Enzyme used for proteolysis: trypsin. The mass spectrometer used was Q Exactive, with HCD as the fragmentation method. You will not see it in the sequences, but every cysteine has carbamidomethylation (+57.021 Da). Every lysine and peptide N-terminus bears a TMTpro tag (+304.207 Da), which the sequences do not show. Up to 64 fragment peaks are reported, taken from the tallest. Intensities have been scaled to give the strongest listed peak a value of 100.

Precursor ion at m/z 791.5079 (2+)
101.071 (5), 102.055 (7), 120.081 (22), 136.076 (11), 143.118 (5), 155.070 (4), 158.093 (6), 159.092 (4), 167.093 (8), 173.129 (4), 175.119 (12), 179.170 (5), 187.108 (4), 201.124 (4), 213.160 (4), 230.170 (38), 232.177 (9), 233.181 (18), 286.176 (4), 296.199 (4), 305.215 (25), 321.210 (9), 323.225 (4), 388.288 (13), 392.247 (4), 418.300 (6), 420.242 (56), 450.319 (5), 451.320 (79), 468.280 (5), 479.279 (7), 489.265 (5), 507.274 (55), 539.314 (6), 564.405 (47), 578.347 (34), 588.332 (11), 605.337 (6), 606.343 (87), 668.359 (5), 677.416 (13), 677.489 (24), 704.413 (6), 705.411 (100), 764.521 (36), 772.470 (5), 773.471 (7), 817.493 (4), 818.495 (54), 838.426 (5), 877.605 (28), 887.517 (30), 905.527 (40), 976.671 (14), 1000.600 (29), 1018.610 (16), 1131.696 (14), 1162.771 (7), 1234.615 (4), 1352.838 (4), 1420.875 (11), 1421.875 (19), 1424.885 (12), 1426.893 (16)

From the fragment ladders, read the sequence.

Given a precursor m/z of 791.5079 and a charge of 2+, the neutral mass equals 1581.001 Da.

y-ion series, C-terminus onward, starting at 19.018 (water plus a proton):
y1 451.320: +432.302 = K(+304.21)
y2 564.405: +113.085 = L/I
y3 677.489: +113.084 = L/I
y4 764.521: +87.032 = S
y5 877.605: +113.084 = L/I
y6 976.671: +99.066 = V
y8 1162.771: +186.100 = a gap that fits S + V (order open)
Intact peptide (MH+) less the final y ion: 419.24 = D with the terminal +304.21

b ions in order from the N-terminus, measured from a proton (1.007):
b1 420.242: +419.235 = D with the terminal +304.21
b2 507.274: +87.032 = S
b3 606.343: +99.069 = V
b4 705.411: +99.068 = V
b5 818.495: +113.084 = L/I
b6 905.527: +87.032 = S
b7 1018.610: +113.083 = L/I
b8 1131.696: +113.086 = L/I
From: last b ion; to: whole peptide (MH+ - H2O); difference: 432.30 = K(+304.21)

The matching sequence is DSVVLSLLK, which has a calculated mass of 1581.000 Da. Note that the steps do not separate L from I.

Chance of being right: 0.99
Labelled peaks: 451.320 [y1]; 564.405 [y2]; 677.489 [y3]; 764.521 [y4]; 877.605 [y5]; 976.671 [y6]; 1162.771 [y8]; 420.242 [b1]; 507.274 [b2]; 606.343 [b3]; 705.411 [b4]; 818.495 [b5]; 905.527 [b6]; 1018.610 [b7]; 1131.696 [b8]; 489.265 [b2-H2O]; 588.332 [b3-H2O]; 887.517 [b6-H2O]; 1000.600 [b7-H2O]; 392.247 [a1]; 479.279 [a2]; 578.347 [a3]; 677.416 [a4]; 173.129 [int(LS-CO)]; 187.108 [int(SV)]; 201.124 [int(LS)]; 213.160 [int(VL)]; 286.176 [int(SVV)]; 305.215 [cleaved tag]